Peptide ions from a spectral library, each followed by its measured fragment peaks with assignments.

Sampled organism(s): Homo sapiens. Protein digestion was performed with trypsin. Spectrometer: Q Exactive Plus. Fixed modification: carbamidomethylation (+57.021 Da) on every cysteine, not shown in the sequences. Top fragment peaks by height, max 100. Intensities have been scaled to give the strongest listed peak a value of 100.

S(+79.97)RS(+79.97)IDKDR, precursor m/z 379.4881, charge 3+
peak(128.081, 3.1);
peak(129.102, 11.7);
peak(147.113, 2.3);
peak(175.118, 18.7) y1;
peak(190.623, 16.3);
peak(197.103, 1.8);
peak(201.110, 18.1) y3-NH3^2;
peak(209.624, 10.4) y3^2;
peak(226.118, 3.7);
peak(267.136, 5.7) y4^2;
peak(272.170, 6.0);
peak(280.165, 2.0);
peak(283.654, 4.6);
peak(285.159, 2.1);
peak(290.145, 29.0) y2;
peak(291.495, 2.6);
peak(293.675, 3.0);
peak(294.489, 2.0);
peak(295.150, 5.0);
peak(298.684, 3.0);
peak(302.163, 2.5);
peak(302.492, 1.9);
peak(308.167, 18.4);
peak(308.497, 13.1);
peak(314.169, 100.0);
peak(320.173, 6.0);
peak(323.517, 2.5);
peak(346.524, 24.9);
peak(383.697, 3.5);
peak(406.721, 8.5);
peak(408.234, 11.2);
peak(418.241, 13.9) y3;
peak(523.262, 17.3);
peak(533.266, 7.9) y4
How sure: 0.99

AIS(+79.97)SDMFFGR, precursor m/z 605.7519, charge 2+
peak(120.080, 4.4) imm. F;
peak(136.074, 4.6);
peak(157.133, 77.4) a2;
peak(169.060, 3.1);
peak(175.118, 9.1) y1;
peak(183.112, 2.7);
peak(185.127, 13.4) b2;
peak(215.114, 3.6) y2-NH3;
peak(232.139, 16.8) y2;
peak(254.076, 5.5);
peak(254.148, 9.6) b3-H3PO4;
peak(272.086, 8.6);
peak(296.158, 4.2);
peak(313.185, 2.2);
peak(323.169, 2.4);
peak(341.180, 2.8) b4-H3PO4;
peak(352.124, 4.4) b3;
peak(362.180, 6.5) y3-NH3;
peak(379.206, 24.4) y3;
peak(403.125, 3.4);
peak(438.195, 6.8);
peak(456.206, 7.8) b5-H3PO4;
peak(464.700, 6.0) y8-H3PO4^2;
peak(514.216, 6.2);
peak(521.242, 8.5) y9-H3PO4^2;
peak(526.275, 38.0) y4;
peak(547.754, 3.8);
peak(556.760, 4.8) p-H3PO4^2;
peak(657.313, 68.3) y5;
peak(772.340, 32.6) y6;
peak(859.371, 31.0) y7;
peak(910.380, 11.2);
peak(928.392, 100.0) y8-H3PO4;
peak(938.376, 6.1);
peak(946.402, 9.0);
peak(956.387, 61.7)
How sure: 0.99

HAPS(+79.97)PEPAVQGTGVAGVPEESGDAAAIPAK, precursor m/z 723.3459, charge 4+
peak(120.081, 3.0);
peak(129.102, 35.4) y1-H2O;
peak(130.083, 8.5);
peak(136.076, 6.0);
peak(141.102, 8.3) internal-AP-CO;
peak(143.081, 2.2) internal-AA;
peak(147.113, 23.8) y1;
peak(159.080, 3.8);
peak(167.082, 3.0);
peak(169.097, 17.2) internal-AP;
peak(175.119, 8.7);
peak(186.088, 5.2) internal-QG;
peak(189.087, 2.4);
peak(199.108, 17.4) internal-PE-CO;
peak(209.103, 15.7) b2;
peak(211.145, 4.4) internal-IP;
peak(216.097, 5.2) internal-GTG;
peak(218.150, 9.1) y2;
peak(222.621, 8.3);
peak(227.103, 33.3) internal-PE;
peak(228.135, 6.3) internal-VQ;
peak(236.619, 4.6) b5-H3PO4^2;
peak(244.165, 6.5);
peak(245.076, 2.5);
peak(246.182, 16.6);
peak(269.125, 6.2);
peak(272.169, 2.4);
peak(285.156, 5.4) internal-VQG;
peak(287.138, 2.7);
peak(297.189, 4.5);
peak(315.203, 100.0) y3;
peak(356.145, 22.4) internal-PEE;
peak(368.194, 4.6);
peak(375.176, 11.6) b4-H3PO4;
peak(379.695, 4.0);
peak(396.224, 7.3) internal-PAVQ;
peak(425.212, 7.9);
peak(428.292, 10.6) y4;
peak(434.718, 6.1) b9-H3PO4^2;
peak(443.175, 5.1) internal-PEES;
peak(471.329, 6.3);
peak(491.152, 13.9) internal-PS(+79.97)PE;
peak(498.765, 13.2);
peak(499.325, 8.5) y5;
peak(524.281, 8.3);
peak(570.360, 14.0) y6;
peak(597.290, 8.2);
peak(601.271, 12.1) b6-H3PO4;
peak(606.293, 4.3) b13-H3PO4^2;
peak(615.226, 15.5) internal-PEESGD;
peak(619.302, 8.5) y13-H2O^2;
peak(625.308, 10.9);
peak(628.313, 48.0) y13^2;
peak(641.400, 8.9) y7;
peak(646.272, 24.4) b13-H2O^2;
peak(652.335, 9.9);
peak(660.335, 6.9);
peak(673.828, 31.5);
peak(681.811, 7.5);
peak(691.349, 11.1) b15-H3PO4^2;
peak(695.811, 8.6) b14-H2O^2;
peak(699.248, 43.2) b6;
peak(718.851, 24.7) p-H2O^4;
peak(758.382, 8.0);
peak(769.357, 13.8) b8-H3PO4;
peak(813.446, 15.9) y9;
peak(828.338, 15.8);
peak(867.336, 26.0) b8;
peak(868.430, 7.7) b9-H3PO4;
peak(900.479, 21.1) y10;
peak(941.408, 15.6);
peak(966.409, 32.7) b9;
peak(996.522, 12.9);
peak(1029.519, 14.0) y11;
peak(1094.468, 14.1) b10;
peak(1111.531, 9.1);
peak(1255.613, 38.7) y13
How sure: 0.99

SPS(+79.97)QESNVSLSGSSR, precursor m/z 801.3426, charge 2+
peak(129.102, 6.0);
peak(136.061, 27.8);
peak(140.010, 1.7);
peak(152.056, 62.1);
peak(157.097, 10.0) a2;
peak(167.081, 1.4) b2-H2O;
peak(170.092, 1.7);
peak(175.118, 7.9) y1;
peak(181.060, 2.1);
peak(185.092, 12.7) b2;
peak(196.108, 3.9);
peak(198.087, 8.2);
peak(202.082, 1.3) internal-SN;
peak(224.102, 6.9);
peak(236.102, 4.1);
peak(248.078, 3.6);
peak(254.113, 16.9) b3-H3PO4;
peak(262.150, 5.0) y2;
peak(271.139, 2.4);
peak(295.140, 1.6);
peak(310.102, 7.6);
peak(312.047, 5.1);
peak(327.129, 24.0);
peak(330.058, 4.7);
peak(348.069, 2.7);
peak(349.182, 2.0) y3;
peak(382.172, 10.2) b4-H3PO4;
peak(406.205, 18.1) y4;
peak(414.163, 2.7);
peak(493.236, 38.6) y5;
peak(528.203, 5.0);
peak(589.303, 7.6);
peak(606.318, 20.5) y6;
peak(627.271, 6.9);
peak(651.304, 5.4);
peak(660.311, 11.0) y13-H3PO4^2;
peak(693.350, 100.0) y7;
peak(721.822, 4.2);
peak(743.355, 9.3);
peak(752.360, 16.1);
peak(779.335, 4.1);
peak(792.433, 23.7);
peak(906.461, 28.4) y9;
peak(975.476, 7.6) y10-H2O;
peak(993.492, 83.1) y10;
peak(1080.547, 13.3);
peak(1122.532, 31.1) y11;
peak(1250.592, 21.8) y12;
peak(1319.608, 14.3) y13-H3PO4
How sure: 0.99